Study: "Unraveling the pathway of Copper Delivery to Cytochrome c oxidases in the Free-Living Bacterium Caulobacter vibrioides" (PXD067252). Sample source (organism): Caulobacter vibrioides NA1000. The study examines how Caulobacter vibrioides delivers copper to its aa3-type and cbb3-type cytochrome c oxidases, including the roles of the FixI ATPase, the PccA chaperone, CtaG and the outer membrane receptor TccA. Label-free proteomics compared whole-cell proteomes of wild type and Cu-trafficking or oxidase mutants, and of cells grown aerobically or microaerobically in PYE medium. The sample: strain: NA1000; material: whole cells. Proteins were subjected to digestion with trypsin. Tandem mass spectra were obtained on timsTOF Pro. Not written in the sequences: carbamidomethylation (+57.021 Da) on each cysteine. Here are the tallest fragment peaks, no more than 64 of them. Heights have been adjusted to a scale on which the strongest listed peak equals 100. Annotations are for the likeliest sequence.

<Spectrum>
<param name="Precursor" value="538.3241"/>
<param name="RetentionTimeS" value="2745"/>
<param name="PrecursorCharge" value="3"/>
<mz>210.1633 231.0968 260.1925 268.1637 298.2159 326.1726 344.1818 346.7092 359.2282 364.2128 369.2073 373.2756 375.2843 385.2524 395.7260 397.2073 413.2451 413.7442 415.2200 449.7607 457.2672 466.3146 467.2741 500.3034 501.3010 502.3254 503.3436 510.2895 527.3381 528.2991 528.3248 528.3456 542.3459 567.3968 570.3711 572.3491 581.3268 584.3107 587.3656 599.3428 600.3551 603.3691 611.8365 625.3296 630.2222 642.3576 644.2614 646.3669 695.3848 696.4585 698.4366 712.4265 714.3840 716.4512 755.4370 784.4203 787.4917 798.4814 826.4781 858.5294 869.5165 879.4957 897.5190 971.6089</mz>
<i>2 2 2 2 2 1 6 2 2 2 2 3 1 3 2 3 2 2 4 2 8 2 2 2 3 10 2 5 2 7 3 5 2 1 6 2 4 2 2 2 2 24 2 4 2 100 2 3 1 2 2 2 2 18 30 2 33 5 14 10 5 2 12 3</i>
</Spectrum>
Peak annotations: 260.1925 (y2), 373.2756 (y3), 502.3254 (y4), 603.3691 (y5), 716.4512 (y6), 787.4917 (y7), 858.5294 (y8), 971.6089 (y9), 527.3381 (b5), 642.3576 (b6), 755.4370 (b7), 826.4781 (b8), 413.7442 (b8²⁺), 897.5190 (b9), 698.4366 (y6-H2O), 625.3296 (b6-NH3), 879.4957 (b9-H2O), 611.8365 (b12-H2O²⁺), 798.4814 (a8), 869.5165 (a9), 231.0968 (int(TE)), 326.1726 (int(LTE-H2O)), 344.1818 (int(LTE)), 415.2200 (int(ALTE)), 457.2672 (int(LTEL))
Leading candidate: RLGLSDLAALTELLK
Confidence in the match: very high, 99%
Runners-up: none
Mods: none; Share of listed intensity explained: 76%; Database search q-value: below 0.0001; Protein match: Trigger factor (tig, B8GX17); Position in protein: 263-277; Protein's organism: Caulobacter vibrioides; Measured neutral mass: 1611.950 Da